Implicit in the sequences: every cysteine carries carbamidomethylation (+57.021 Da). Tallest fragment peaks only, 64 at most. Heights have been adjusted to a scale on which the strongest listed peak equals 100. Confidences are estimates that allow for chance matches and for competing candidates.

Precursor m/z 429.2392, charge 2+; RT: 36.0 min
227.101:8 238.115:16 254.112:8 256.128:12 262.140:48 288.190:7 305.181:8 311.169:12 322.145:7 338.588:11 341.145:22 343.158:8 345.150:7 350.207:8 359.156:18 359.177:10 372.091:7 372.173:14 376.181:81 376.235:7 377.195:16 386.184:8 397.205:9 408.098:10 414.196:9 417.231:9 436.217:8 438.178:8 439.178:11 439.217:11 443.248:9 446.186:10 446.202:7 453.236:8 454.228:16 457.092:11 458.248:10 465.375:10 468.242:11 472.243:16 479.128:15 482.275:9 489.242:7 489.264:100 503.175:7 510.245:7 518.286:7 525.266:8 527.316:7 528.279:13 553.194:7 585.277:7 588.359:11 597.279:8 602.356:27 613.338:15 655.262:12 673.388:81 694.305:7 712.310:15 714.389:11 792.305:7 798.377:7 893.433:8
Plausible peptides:
  SPAIINDK	about even
  SPALINDK	about even
These differ only by I and L, which have the same mass.
Neutral mass: 856.464 Da
Identified fragments (top candidate): b3-H2O = 238.115 | b3 = 256.128 | y2 = 262.140 | internal IND = 343.158 | y3-NH3 = 359.156 | y3 = 376.181 | y4-NH3 = 472.243 | y4 = 489.264 | y5 = 602.356 | y6 = 673.388

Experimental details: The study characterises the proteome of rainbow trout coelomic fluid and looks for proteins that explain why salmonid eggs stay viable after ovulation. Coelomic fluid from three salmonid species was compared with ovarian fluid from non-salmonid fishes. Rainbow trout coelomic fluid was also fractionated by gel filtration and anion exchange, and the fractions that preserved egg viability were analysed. The sample was digested using trypsin. What were the spectra measured on? timsTOF Pro.